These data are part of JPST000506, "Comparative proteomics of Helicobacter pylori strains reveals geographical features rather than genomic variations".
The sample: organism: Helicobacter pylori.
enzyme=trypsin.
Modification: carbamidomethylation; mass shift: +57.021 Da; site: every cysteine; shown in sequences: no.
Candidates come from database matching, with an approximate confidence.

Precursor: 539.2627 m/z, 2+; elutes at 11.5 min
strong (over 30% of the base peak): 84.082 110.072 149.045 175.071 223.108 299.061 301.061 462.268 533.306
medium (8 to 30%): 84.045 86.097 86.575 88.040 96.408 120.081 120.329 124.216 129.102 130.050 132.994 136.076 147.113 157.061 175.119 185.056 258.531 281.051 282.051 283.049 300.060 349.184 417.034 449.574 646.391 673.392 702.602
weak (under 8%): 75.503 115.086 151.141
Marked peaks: 175.119 y1 +R | 349.184 y3 +SS | 462.268 y4 +L | 533.306 y5 +A | 646.391 y6 +L | 185.056 b2-H2O | 88.040 a1 | 175.071 a2 | 86.097 imm(L/I)
Best hit: DSDNLALSSR
Match confidence: almost certain, 99%
Modifications: none; Monoisotopic mass: 1076.5098 Da; Precursor mass error: +1.0 ppm; Share of listed intensity explained: 35%; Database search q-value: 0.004; Precursor neutral mass: 1076.511 Da